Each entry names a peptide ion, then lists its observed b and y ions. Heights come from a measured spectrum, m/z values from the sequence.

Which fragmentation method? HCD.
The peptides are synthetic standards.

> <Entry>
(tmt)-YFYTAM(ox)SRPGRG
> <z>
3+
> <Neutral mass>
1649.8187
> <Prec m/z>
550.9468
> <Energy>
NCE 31
#m/z	rel_int	label
193.611	7	y4^2+
271.662	26	y5^2+
289.162	4	y3
315.178	29	y6^2+
386.215	92	y4
393.234	34	b1
424.214	7	y8^2+
540.302	100	b2
556.269	14	y10^2+
629.803	31	y11^2+
633.313	19	b8^2+
703.365	88	b3
804.413	58	b4
875.450	52	b5

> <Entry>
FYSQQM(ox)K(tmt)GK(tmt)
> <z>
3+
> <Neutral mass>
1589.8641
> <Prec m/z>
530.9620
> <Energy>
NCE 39
#m/z	rel_int	label
311.139	28	b2
376.276	16	y1
395.781	62	y3^2+
433.297	46	y2
469.299	56	y4^2+
533.328	58	y5^2+
597.357	26	y6^2+
640.873	100	y7^2+
722.405	12	y8^2+

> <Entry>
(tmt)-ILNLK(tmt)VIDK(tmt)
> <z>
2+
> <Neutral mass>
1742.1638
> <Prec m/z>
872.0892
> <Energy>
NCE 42
#m/z	rel_int	label
343.254	61	b1
376.276	100	y1
456.338	31	b2
491.303	16	y2
520.865	8	b5^2+
570.381	55	b3
604.387	18	y3
644.424	6	y7^2+
683.465	21	b4
684.455	12	b8^2+
700.966	7	y8^2+
703.455	20	y4
1040.723	28	b5
1060.713	6	y5
1139.792	11	b6
1287.840	5	y7
1367.903	11	b8

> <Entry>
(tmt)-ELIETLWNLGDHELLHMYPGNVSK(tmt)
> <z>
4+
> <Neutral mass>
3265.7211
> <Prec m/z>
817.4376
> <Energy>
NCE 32
#m/z	rel_int	label
359.213	2	b1
376.276	16	y1
415.750	65	y6^2+
463.308	51	y2
472.297	2	b2
497.282	19	y7^2+
562.376	13	y3
585.381	5	b3
631.332	3	y9^2+
676.419	10	y4
714.424	11	b4
715.051	44	b16^3+
718.372	3	y17^3+
733.441	19	y5
744.416	4	y11^2+
758.731	23	b17^3+
808.937	5	y12^2+
813.086	15	b18^3+
815.471	17	b5
825.938	3	b12^2+
830.493	100	y6
877.466	6	y13^2+
890.459	15	b13^2+
928.555	28	b6
934.980	4	y14^2+
935.481	8	b22^3+
947.001	23	b14^2+
963.491	19	y15^2+
964.492	9	b23^3+
993.557	13	y7
1003.543	58	b15^2+
1020.033	8	y16^2+
1072.073	19	b16^2+
1077.054	10	y17^2+
1114.635	6	b7
1124.597	7	y8
1137.593	13	b17^2+
1170.094	3	y18^2+
1219.125	18	b18^2+
1228.677	4	b8

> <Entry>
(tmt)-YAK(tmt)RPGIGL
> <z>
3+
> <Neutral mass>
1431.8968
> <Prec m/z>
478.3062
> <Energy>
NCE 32
#m/z	rel_int	label
132.102	41	y1
189.123	100	y2
302.207	5	y3
359.229	5	y4
393.234	24	b1
411.268	46	b3^2+
456.282	46	y5
485.324	10	y7^2+
489.318	61	b4^2+
520.843	37	y8^2+
566.356	5	b6^2+
612.383	5	y6
651.408	5	b8^2+

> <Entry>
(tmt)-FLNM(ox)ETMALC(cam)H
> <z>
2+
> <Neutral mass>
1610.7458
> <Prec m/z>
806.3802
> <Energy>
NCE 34
#m/z	rel_int	label
156.077	100	y1
316.107	59	y2
377.239	13	b1
429.191	12	y3
490.323	10	b2
500.229	9	y4
604.366	13	b3
631.269	2	y5
751.401	4	b4
880.444	7	b5
981.491	10	b6
1112.532	8	b7
1183.569	16	b8
1296.653	6	b9
1456.684	3	b10

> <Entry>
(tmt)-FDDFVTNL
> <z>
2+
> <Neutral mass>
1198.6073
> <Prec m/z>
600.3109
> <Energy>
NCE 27
#m/z	rel_int	label
132.102	4	y1
246.145	32	y2
347.193	23	y3
492.266	3	b2
607.292	26	b3
754.361	100	b4
853.429	99	b5
954.477	36	b6
1068.520	8	b7

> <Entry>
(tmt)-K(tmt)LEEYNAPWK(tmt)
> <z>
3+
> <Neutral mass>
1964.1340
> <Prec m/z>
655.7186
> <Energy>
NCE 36
#m/z	rel_int	label
294.218	6	b1^2+
330.208	27	y3^2+
350.760	5	b2^2+
365.726	1	y4^2+
376.276	38	y1
415.281	23	b3^2+
479.802	42	b4^2+
561.334	33	b5^2+
562.355	33	y2
587.428	6	b1
618.355	100	b6^2+
653.874	40	b7^2+
659.408	88	y3
700.512	2	b2
702.400	1	b8^2+
730.445	17	y4
829.555	5	b3
844.488	9	y5
958.597	10	b4
1007.551	7	y6
1121.661	6	b5
1136.594	3	y7
1235.704	16	b6
1265.636	2	y8
1306.741	10	b7
1378.720	3	y9

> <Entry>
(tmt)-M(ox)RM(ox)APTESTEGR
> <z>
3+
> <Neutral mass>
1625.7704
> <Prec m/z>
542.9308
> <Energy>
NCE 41
#m/z	rel_int	label
175.119	28	y1
181.095	6	y3^2+
231.619	2	y4^2+
232.140	100	y2
267.157	7	b2^2+
340.675	1	b3^2+
361.183	10	y3
377.206	3	b1
438.707	17	y8^2+
462.231	15	y4
539.765	2	b7^2+
549.263	61	y5
583.281	1	b8^2+
678.305	45	y6
680.342	6	b3
779.353	38	y7
876.406	58	y8
947.443	31	y9
1094.478	2	y10